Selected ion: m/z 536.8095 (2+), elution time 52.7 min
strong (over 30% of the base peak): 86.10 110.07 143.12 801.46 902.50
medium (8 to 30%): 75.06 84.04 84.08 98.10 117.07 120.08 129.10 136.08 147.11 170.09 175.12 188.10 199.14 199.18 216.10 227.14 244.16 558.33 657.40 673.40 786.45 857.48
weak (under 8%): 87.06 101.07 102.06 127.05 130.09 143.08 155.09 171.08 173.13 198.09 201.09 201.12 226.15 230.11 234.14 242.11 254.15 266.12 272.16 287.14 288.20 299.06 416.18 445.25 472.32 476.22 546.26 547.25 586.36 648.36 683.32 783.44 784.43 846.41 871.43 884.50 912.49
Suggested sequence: (cam)-ITQSNAILR, 80%; alternatively other, 20%
Neutral mass: 1071.604 Da
Peak annotations: 84.04 [immonium Q-NH3], 86.10 [immonium L/I], 87.06 [immonium N], 101.07 [immonium Q], 143.12 [a1+], 175.12 [y1+], 188.10 [internal-QS-CO], 198.09 [internal-QS-H2O], 216.10 [internal-QS], 230.11 [internal-TQ], 244.16 [a2+], 254.15 [b2-H2O+], 272.16 [b2+], 288.20 [y2+], 472.32 [y4+], 586.36 [y5+], 673.40 [y6+], 783.44 [y7-H2O+], 784.43 [y7-NH3+], 801.46 [y7+], 884.50 [y8-H2O+], 902.50 [y8+]

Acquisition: The analysed material came from Mus musculus. The sample: genotype: wild type. Digestion of the proteins employed trypsin. Precursors were fragmented using HCD; instrument: Q Exactive Plus.